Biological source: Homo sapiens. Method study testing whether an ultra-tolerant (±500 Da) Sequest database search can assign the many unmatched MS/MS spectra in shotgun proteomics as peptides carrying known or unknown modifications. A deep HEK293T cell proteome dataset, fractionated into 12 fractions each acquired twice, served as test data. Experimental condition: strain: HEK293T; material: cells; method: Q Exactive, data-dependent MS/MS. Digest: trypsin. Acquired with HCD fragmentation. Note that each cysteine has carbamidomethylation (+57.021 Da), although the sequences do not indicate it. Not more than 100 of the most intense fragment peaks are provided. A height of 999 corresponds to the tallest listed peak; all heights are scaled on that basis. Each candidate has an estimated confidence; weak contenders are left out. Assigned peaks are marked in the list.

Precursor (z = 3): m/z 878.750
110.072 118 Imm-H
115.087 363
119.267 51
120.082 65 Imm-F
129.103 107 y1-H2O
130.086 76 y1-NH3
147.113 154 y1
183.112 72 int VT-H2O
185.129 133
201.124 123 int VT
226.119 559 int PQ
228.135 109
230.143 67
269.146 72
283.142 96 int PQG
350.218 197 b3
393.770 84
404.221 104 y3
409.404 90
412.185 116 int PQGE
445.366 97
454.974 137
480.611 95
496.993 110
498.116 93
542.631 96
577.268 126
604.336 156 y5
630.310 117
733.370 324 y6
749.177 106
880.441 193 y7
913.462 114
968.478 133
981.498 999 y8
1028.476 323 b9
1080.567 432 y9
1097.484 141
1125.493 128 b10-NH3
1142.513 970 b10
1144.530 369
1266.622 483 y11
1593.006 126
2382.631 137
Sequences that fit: {"VLHYGDLDDNPQGEVTFESLQEK picked at isotope +1": "toss-up, 50%", "VLHYGDLDDNPQ(deam)GEVTFESLQEK": "long shot, 35%"}
Source protein: Engulfment and cell motility protein 2 (ELMO2, Q96JJ3); Position in protein: 578-600